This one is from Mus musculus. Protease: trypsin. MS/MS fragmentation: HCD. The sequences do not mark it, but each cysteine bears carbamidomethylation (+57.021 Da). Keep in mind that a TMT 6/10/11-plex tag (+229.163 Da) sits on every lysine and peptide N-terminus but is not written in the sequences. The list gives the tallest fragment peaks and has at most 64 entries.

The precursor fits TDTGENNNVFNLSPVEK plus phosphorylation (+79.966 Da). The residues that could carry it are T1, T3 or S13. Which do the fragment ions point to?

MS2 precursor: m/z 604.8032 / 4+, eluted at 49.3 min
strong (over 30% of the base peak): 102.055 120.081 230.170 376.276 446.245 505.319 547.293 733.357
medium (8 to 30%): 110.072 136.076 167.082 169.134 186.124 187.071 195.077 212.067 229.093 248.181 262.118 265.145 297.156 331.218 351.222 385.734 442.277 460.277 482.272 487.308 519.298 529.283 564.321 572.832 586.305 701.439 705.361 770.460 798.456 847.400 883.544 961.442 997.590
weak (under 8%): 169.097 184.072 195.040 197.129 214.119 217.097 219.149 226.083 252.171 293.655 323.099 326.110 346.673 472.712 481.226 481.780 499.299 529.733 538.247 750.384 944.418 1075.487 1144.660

It is S13, and not T3, that fits b3 at 547.293, b5 at 733.357 and b6 at 847.400. Supporting ion data: b2 at 446.245, b3 at 547.293 and b5 at 733.357. Fit: S13, not T1. So it is S13: TDTGENNNVFNLS(ph)PVEK.

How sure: high
Explained peaks: 376.276 -> y1, 505.319 -> y2, 701.439 -> y4, 351.222 -> y4(2+), 331.218 -> b1, 446.245 -> b2, 547.293 -> b3, 733.357 -> b5, 847.400 -> b6, 961.442 -> b7, 1075.487 -> b8, 487.308 -> y2-H2O, 770.460 -> y5-H3PO4, 385.734 -> y5-H3PO4(2+), 883.544 -> y6-H3PO4, 442.277 -> y6-H3PO4(2+), 997.590 -> y7-H3PO4, 499.299 -> y7-H3PO4(2+), 1144.660 -> y8-H3PO4, 572.832 -> y8-H3PO4(2+), 529.283 -> b3-H2O, 586.305 -> b4-H2O, 944.418 -> b7-NH3, 519.298 -> a3, 705.361 -> a5, 169.134 -> PV-CO internal, 186.124 -> NV-CO internal, 187.071 -> GE internal, 197.129 -> PV internal, 214.119 -> NV internal, 229.093 -> NN internal, 262.118 -> FN internal, 102.055 -> immonium E, 120.081 -> immonium F, 230.170 -> whole tag